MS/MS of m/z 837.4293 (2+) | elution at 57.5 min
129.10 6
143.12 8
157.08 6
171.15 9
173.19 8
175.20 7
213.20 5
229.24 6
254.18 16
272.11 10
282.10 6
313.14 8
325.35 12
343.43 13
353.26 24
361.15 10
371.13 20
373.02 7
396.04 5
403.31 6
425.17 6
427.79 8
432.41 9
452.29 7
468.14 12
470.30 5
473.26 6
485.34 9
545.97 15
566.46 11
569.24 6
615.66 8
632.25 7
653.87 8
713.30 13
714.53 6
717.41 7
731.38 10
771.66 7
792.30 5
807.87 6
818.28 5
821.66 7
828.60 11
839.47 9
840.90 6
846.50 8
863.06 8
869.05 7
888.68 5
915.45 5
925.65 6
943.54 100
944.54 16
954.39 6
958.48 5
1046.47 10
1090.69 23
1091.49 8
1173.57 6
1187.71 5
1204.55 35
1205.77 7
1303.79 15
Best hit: VATVVNFPEGGEAVER
Confidence in the match: firm
Modified residues: none; Measured neutral mass: 1672.844 Da
Ion assignments:
129.10 6 unknown
143.12 8 a2
157.08 6 y1-H2O
171.15 9 b2
173.19 8 unknown
175.20 7 y1
213.20 5 unknown
229.24 6 unknown
254.18 16 b3-H2O
272.11 10 b3
282.10 6 unknown
313.14 8 unknown
325.35 12 unknown
343.43 13 a4
353.26 24 b4-H2O
361.15 10 unknown
371.13 20 b4
373.02 7 unknown
396.04 5 unknown
403.31 6 y3
425.17 6 unknown
427.79 8 unknown
432.41 9 unknown
452.29 7 b5-H2O
468.14 12 unknown
470.30 5 b5
473.26 6 unknown
485.34 9 unknown
545.97 15 y10 2+
566.46 11 b6-H2O
569.24 6 unknown
615.66 8 unknown
632.25 7 unknown
653.87 8 unknown
713.30 13 b7-H2O
714.53 6 unknown
717.41 7 y7
731.38 10 b7
771.66 7 unknown
792.30 5 unknown
807.87 6 unknown
818.28 5 unknown
821.66 7 unknown
828.60 11 unknown
839.47 9 unknown
840.90 6 unknown
846.50 8 y8
863.06 8 unknown
869.05 7 unknown
888.68 5 unknown
915.45 5 unknown
925.65 6 unknown
943.54 100 y9
944.54 16 y9 M+1
954.39 6 unknown
958.48 5 unknown
1046.47 10 unknown
1090.69 23 y10
1091.49 8 y10 M+1
1173.57 6 unknown
1187.71 5 y11-NH3
1204.55 35 y11
1205.77 7 unknown
1303.79 15 y12

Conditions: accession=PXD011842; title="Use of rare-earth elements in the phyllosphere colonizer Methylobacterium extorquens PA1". Sample organism: Methylorubrum extorquens PA1. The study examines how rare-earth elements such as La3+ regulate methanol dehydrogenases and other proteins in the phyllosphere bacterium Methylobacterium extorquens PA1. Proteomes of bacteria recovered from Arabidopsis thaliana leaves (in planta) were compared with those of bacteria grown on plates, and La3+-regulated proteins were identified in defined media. Sample conditions: strain: PA1; material: bacterial cells. The protease used was trypsin. The spectra come from Orbitrap Fusion, and fragmentation was by HCD. Fragment masses are of low resolution, good to about 0.5 m/z.